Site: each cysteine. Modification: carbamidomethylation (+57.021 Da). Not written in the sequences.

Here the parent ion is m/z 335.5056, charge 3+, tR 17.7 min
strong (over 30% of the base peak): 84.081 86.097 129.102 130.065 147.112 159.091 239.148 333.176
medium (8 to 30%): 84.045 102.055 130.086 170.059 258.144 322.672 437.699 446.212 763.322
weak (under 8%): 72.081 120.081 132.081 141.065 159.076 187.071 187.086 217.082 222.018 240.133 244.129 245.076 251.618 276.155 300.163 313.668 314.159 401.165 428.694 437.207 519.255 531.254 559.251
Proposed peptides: {"LKDEWGEK": "99%"}
Mass error: -2.5 ppm
Protein match: Cilia- and flagella-associated protein 298 (CFAP298, P57076)
Residues: 75-82
Organism: Homo sapiens
Neutral mass: 1003.495 Da
Peak assignments: y1 +K = 147.112, y2 +E = 276.155, y3 +G = 333.176, y4 +W = 519.255, y6 +DE = 763.322, y7^2+ +K = 446.212, y1-H2O = 129.102, y1-NH3 = 130.086, y2-H2O = 258.144, y4-NH3^2+ = 251.618, y7-H2O^2+ = 437.207, y7-NH3^2+ = 437.699, internal-GE-CO = 159.076, internal-GE = 187.071, internal-DE-CO = 217.082, internal-KD = 244.129, internal-DE = 245.076, internal-KDEW = 559.251, imm. E-H2O = 84.045, imm. K-NH3 = 84.081, imm. L/I = 86.097, imm. E = 102.055, imm. W = 159.091

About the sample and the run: Origin (species): Homo sapiens. The sample: strain: K562; treatment: none (nuclear proteome); extract: nuclear extract, FASP digest; method: label-free, SAX fractionation; fraction: SAX pH 4. The peptides result from digestion with trypsin. Tandem mass spectra were obtained by HCD.